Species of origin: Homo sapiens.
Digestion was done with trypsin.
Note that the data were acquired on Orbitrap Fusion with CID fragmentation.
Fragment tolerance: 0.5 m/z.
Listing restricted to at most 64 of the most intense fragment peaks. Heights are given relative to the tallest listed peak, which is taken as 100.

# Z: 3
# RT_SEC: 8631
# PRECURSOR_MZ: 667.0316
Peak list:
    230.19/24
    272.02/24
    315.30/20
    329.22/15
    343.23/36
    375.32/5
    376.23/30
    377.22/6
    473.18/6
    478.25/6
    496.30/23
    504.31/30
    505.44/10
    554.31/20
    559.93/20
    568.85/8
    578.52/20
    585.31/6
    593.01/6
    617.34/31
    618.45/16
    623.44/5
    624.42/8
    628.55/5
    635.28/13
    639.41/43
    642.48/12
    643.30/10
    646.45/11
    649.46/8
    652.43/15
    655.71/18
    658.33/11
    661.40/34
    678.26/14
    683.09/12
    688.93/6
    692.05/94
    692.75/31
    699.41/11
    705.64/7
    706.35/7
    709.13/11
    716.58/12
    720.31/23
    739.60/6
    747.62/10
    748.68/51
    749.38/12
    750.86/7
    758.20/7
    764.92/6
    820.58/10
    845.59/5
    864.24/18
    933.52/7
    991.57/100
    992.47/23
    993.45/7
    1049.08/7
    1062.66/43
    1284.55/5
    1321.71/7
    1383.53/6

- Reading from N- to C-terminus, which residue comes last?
  K = lysine.

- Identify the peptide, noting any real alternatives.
  [+229.1629]-LYC[+57.0215]YYYQVLQK[+229.1629] (0.99)

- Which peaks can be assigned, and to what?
  376.23 is y1, 504.31 is y2, 617.34 is y3, 716.58 is y4, 747.62 is y9 2+, 343.23 is b1, 578.52 is b6 2+, 642.48 is b7 2+, 692.05 is b8 2+, 748.68 is b9 2+, 699.41 is y4-NH3, 683.09 is b8-H2O 2+, 315.30 is a1, 478.25 is a2, 661.40 is p-H2O 3+, 377.22 is y1 iso1, 505.44 is y2 iso1, 618.45 is y3 iso1

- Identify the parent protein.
  Protein O-glucosyltransferase 3 (POGLUT3, Q7Z4H8), residues 457 to 467.

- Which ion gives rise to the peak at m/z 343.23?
  The peak at m/z 343.23 comes from b1, that is, the first residue (L), charge 1+.

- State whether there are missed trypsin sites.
  No missed cleavages.